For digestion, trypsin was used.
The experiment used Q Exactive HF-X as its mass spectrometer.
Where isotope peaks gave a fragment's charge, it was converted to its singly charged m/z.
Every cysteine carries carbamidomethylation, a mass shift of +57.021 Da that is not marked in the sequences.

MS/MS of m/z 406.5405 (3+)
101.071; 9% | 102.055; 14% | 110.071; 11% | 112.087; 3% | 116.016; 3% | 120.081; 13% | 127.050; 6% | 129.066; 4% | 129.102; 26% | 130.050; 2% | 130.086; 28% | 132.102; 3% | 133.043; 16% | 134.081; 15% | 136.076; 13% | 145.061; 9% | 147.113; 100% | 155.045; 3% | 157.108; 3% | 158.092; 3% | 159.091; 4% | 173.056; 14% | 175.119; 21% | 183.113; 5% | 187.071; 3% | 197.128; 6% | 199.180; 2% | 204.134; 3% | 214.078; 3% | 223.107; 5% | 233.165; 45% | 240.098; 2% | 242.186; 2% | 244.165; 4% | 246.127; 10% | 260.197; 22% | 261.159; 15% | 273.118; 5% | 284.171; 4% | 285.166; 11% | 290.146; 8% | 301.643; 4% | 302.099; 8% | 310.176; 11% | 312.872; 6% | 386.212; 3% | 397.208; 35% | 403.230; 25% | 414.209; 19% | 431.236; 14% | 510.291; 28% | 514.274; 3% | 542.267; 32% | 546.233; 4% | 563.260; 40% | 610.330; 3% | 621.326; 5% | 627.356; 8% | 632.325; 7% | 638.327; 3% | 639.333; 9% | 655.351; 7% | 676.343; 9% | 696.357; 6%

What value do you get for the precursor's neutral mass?
Using (m/z − 1.00728) × 3, the mass is 1216.600 Da.

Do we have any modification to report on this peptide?
Modifications to report: none.

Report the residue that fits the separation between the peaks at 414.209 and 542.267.
Peak-to-peak difference 128.058; matches glutamine (Q), residue mass 128.059.

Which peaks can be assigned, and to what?
y1	175.119
y2	290.146
y3	403.230
y4	563.260
y5	676.343
b2	285.166
b3	414.209
b4	542.267
b5	655.351
y1-H2O	157.108
y1-NH3	158.092
y2-NH3	273.118
y4-NH3	546.233
b2-H2O(2+)	134.081
b5-NH3	638.327
a3	386.212
a4	514.274
a5	627.356
imm(Q)	101.071
imm(E)	102.055
imm(R-NH3)	112.087
imm(C(cam))	133.043

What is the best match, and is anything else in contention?
RQEQLCLDR
Confidence: 0.99
Could also be: n/a

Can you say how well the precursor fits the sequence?
Computed m/z 406.5400, giving +1.2 ppm error.

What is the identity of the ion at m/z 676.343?
You are looking at y5 at m/z 676.343, which corresponds to the last 5 residues (LCLDR), charge 1+.

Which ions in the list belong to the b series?
b2, b3, b4 and b5.